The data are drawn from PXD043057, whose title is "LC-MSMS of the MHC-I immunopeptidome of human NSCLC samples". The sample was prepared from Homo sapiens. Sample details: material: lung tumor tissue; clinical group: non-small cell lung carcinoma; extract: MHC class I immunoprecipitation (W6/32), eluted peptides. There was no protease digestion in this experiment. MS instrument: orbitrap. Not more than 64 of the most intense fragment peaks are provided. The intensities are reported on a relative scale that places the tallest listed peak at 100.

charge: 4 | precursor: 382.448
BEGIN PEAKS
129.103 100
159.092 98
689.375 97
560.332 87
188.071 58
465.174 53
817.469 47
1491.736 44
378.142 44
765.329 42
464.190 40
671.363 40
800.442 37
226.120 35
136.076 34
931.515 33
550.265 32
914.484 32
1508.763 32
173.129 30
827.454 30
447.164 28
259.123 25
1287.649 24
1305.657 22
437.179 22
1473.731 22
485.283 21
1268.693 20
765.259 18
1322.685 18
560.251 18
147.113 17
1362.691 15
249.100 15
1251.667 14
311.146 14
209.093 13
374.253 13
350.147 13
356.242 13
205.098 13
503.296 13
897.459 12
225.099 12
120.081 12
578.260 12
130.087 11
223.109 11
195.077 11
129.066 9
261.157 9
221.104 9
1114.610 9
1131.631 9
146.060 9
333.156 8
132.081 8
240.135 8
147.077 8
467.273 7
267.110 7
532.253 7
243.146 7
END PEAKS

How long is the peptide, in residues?
Length: 12 residues.

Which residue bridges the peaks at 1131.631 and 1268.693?
The gap amounts to 137.062; the matching residue is histidine (H) at residue mass 137.059.

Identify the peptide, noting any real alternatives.
EEHSLNKEARKW - high

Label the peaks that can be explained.
205.098 y1 +W, 560.332 y4 +ARK, 689.375 y5 +E, 817.469 y6 +K, 931.515 y7 +N, 1131.631 y9 +SL, 1268.693 y10 +H, 1322.685 b11, 671.363 y5-H2O, 800.442 y6-NH3, 914.484 y7-NH3, 1114.610 y9-NH3, 1251.667 y10-NH3, 378.142 b3-H2O, 465.174 b4-H2O, 578.260 b5-H2O, 1305.657 b11-NH3, 225.099 internal-HS, 243.146 internal-NK, 249.100 internal-EH-H2O, 267.110 internal-EH, 356.242 internal-ARK, 485.283 internal-KEAR, 159.092 imm. W

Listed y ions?
y1, y4, y5, y6, y7, y9 and y10.